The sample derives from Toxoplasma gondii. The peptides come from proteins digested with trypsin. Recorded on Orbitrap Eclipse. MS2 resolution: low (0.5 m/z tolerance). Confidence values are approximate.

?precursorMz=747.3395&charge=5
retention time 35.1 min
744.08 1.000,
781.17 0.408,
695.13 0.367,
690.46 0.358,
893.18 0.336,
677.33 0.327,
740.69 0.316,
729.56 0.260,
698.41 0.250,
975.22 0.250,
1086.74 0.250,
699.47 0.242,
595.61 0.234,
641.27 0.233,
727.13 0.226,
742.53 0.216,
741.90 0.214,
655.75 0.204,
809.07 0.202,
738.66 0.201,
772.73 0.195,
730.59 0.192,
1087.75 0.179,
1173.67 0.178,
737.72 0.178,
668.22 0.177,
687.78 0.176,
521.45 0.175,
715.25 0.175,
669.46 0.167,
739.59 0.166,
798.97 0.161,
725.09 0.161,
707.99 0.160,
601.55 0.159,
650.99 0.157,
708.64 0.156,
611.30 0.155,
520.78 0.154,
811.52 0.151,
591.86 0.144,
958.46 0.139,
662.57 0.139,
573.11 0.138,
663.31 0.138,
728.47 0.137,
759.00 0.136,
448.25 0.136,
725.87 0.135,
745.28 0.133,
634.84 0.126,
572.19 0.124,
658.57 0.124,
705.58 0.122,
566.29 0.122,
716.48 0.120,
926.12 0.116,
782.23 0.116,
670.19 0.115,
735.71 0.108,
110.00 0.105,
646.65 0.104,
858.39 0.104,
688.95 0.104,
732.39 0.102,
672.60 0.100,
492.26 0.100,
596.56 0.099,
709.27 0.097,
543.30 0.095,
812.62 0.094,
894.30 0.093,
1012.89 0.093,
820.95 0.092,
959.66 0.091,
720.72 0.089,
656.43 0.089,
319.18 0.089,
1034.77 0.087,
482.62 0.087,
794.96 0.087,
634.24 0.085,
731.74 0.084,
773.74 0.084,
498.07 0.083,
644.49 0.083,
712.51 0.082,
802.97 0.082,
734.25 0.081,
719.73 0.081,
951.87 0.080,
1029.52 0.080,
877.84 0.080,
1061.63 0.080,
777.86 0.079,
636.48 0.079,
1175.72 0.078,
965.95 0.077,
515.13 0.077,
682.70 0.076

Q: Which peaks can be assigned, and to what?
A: 319.18 [y3 +GSR]; 448.25 [y4 +E]; 611.30 [y5 +Y]; 698.41 [y6 +S]; 811.52 [y7 +L]; 958.46 [y8 +F]; 1029.52 [y9 +A]; 1086.74 [y10 +G]; 1173.67 [y11 +S]; 893.18 [y18++]; 543.30 [b5]; 742.53 [b8 +AGA]; 498.07 [b10++ +HD]; 737.72 [b14++]; 781.17 [b15++ +S]; 965.95 [b19-H2O++]; 975.22 [b19++ or b30+++]; 744.08 [prec-H2O^5]; 110.00 [imm H]; 812.62 [y7 iso1]; 1087.75 [y10 iso1]

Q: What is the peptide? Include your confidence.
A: RGLSEAGAHDERGHSPGSFGSEGGSHSGAFLSYEGSR
Chance of being right: 99%

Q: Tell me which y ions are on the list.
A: y3, y4, y5, y6, y7, y8, y9, y10, y11 and y18.

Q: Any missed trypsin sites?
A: The number of missed sites is 2: after R1 and R12.

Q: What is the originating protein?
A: EF hand domain-containing protein (TGME49_227800, S8GFP6), residues 1118 to 1154.